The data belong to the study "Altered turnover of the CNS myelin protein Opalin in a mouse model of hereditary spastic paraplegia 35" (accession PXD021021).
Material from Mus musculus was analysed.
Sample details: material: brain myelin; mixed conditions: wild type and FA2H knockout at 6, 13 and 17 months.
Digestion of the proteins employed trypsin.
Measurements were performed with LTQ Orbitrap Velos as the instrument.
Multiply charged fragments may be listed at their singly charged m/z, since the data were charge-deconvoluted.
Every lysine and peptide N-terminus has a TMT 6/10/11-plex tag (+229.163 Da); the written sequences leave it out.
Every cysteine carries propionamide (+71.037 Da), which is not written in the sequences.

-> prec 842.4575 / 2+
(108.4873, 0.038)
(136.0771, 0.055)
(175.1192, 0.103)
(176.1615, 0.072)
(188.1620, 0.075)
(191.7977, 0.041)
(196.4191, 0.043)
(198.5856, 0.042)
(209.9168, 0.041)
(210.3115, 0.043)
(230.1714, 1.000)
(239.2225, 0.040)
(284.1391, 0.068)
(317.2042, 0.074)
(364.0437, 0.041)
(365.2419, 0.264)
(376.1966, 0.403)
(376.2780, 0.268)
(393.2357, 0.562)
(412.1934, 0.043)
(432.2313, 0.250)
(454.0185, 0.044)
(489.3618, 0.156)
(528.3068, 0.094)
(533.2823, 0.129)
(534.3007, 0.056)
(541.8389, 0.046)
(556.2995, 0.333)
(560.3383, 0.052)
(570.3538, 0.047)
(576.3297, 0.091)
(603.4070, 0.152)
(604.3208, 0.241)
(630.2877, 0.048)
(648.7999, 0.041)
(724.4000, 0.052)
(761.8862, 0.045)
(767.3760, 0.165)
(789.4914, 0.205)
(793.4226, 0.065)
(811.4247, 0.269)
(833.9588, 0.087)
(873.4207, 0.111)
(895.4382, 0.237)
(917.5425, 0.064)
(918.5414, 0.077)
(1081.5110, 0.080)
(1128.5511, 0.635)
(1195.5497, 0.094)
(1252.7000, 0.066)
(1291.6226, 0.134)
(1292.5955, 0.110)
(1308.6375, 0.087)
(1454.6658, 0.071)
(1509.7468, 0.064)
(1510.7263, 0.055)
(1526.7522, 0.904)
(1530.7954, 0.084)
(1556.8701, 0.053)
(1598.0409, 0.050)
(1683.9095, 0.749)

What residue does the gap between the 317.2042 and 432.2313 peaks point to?
The peaks are 115.0271 apart, matching aspartate (D) with residue mass 115.0269.

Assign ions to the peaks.
- y1, 376.2780
- y2, 489.3618
- y3, 603.4070
- y4, 789.4914
- y5, 917.5425
- y7 2+, 576.3297
- y8, 1252.7000
- b1, 317.2042
- b2, 432.2313
- b3, 533.2823
- b4, 604.3208
- b5, 767.3760
- b6, 895.4382
- b7, 1081.5110
- b8, 1195.5497
- b9, 1308.6375
- b9-NH3, 1291.6226
- parent-NH3 2+, 833.9588
- parent, 1683.9095
- Imm-Y, 136.0771
- tag ion, 230.1714

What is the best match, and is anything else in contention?
SDTAYQWNLK
Confidence: almost certain, 99%

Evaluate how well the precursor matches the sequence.
Error -1.7 ppm vs. calculated m/z 842.4590.

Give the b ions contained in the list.
b1, b2, b3, b4, b5, b6, b7, b8 and b9.

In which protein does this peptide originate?
Oligodendrocyte-myelin glycoprotein (Omg, Q63912), residues 117 to 126.